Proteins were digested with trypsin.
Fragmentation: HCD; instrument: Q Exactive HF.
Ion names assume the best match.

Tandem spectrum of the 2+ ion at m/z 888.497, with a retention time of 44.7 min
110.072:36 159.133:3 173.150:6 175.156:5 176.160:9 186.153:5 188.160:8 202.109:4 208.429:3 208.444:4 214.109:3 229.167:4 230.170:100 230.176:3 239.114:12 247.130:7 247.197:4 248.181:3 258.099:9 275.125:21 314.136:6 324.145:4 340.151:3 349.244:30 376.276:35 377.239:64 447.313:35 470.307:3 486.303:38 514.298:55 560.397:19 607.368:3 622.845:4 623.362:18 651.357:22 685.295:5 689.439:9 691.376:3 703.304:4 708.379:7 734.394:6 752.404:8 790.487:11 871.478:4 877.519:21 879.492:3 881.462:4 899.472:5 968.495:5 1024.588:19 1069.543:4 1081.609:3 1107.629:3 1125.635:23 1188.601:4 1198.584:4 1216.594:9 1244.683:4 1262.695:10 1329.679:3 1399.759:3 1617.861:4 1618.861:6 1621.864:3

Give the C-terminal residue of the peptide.
K, lysine.

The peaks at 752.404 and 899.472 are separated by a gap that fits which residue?
Observed 147.068, residue mass 147.068, matched to phenylalanine (F).

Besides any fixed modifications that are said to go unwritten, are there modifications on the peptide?
Yes. Mods: a TMT 6/10/11-plex tag on the N-terminus and a TMT 6/10/11-plex tag on K11.

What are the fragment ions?
y1 +K(tmt) (376.276) | y2 +A (447.313) | y3 +I (560.397) | y4 +E (689.439) | y5 +T (790.487) | y6 +S (877.519) | y7 +F (1024.588) | y8 +T (1125.635) | y9 +H (1262.695) | y10 +H (1399.759) | b1 +(tmt)-F (377.239) | b2 +H (514.298) | b3 +H (651.357) | b4 +T (752.404) | b5 +F (899.472) | b8 +STE (1216.594) | b9 +I (1329.679) | y8-H2O (1107.629) | y9-H2O (1244.683) | y9-H2O++ (622.845) | y10-H2O++ (691.376) | b4-H2O (734.394) | b5-H2O (881.462) | b6-H2O (968.495) | b7-H2O (1069.543) | b8-H2O (1198.584) | a1 (349.244) | a2 (486.303) | a3 (623.362) | a5 (871.478) | a8 (1188.601) | prec-H2O++ (879.492) | HT internal (239.114) | HH-CO internal (247.130) | HH internal (275.125) | imm(H) (110.072) | tag ion (230.170)

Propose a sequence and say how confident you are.
(tmt)-FHHTFSTEIAK(tmt) [confident, 99%]

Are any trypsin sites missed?
Zero missed sites.

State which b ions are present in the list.
b1, b2, b3, b4, b5, b8 and b9.

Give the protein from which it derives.
Protein disulfide-isomerase A4 (PDIA4, P13667), residues 336 to 346.

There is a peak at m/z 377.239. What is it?
The ion observed at m/z 377.239 is b1. It represents the first residue (F), charge 1+.